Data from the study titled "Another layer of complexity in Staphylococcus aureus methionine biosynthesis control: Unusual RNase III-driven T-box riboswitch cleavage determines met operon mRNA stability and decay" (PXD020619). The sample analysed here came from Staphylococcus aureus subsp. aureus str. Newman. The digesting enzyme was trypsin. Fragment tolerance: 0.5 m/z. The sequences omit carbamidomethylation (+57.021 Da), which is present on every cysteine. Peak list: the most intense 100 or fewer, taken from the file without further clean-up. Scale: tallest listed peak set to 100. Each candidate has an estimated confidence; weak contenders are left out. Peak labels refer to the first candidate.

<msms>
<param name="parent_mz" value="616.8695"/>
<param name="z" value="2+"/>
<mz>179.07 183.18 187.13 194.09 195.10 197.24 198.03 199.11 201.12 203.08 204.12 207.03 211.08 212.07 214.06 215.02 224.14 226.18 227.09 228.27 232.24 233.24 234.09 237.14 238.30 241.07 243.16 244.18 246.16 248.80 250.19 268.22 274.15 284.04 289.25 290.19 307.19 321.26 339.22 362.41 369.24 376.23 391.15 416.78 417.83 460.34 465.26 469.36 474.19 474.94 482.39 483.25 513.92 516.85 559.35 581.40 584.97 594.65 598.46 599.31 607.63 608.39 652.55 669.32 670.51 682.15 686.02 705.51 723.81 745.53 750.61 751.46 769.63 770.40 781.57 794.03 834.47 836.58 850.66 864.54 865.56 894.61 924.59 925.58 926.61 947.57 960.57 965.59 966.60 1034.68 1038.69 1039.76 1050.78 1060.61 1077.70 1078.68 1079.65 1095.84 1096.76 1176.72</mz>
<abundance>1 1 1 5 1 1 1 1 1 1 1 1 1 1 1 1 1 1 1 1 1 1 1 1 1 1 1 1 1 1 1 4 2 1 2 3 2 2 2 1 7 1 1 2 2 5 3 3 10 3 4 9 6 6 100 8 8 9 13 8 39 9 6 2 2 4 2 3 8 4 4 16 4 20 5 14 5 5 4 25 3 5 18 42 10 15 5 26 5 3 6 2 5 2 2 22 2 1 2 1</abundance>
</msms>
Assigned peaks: 268.22: y2+ +IK(+8), 369.24: y3+ +T, 482.39: y4+ +I, 652.55: y6+ +GL, 781.57: y7+ +E, 894.61: y8+ +L, 559.35: y10++ +GR(+10), 581.40: b5+, 751.46: b7+ +GL, 864.54: b8+ +I, 965.59: b9+ +T, 483.25: b9++, 1078.68: b10+ +I, 947.57: b9-H2O+, 836.58: a8+, 607.63: precursor-H2O++, 865.56: b8+ M+1, 966.60: b9+ M+1, 1079.65: b10+ M+1
Peptide: DGR(+10)LEGLITIK(+8)
Certainty: confident, 99%
Lower-ranked matches: none found
Formula: C41[13C]12H95N9[15N]6O17 | Precursor mass error: -0.9 ppm | Matched intensity: 50% | Cleavages seen: 8 of 10 | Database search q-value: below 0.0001 | Species: Staphylococcus aureus | Residues whose order the peaks leave open: G2-R3, G6-L7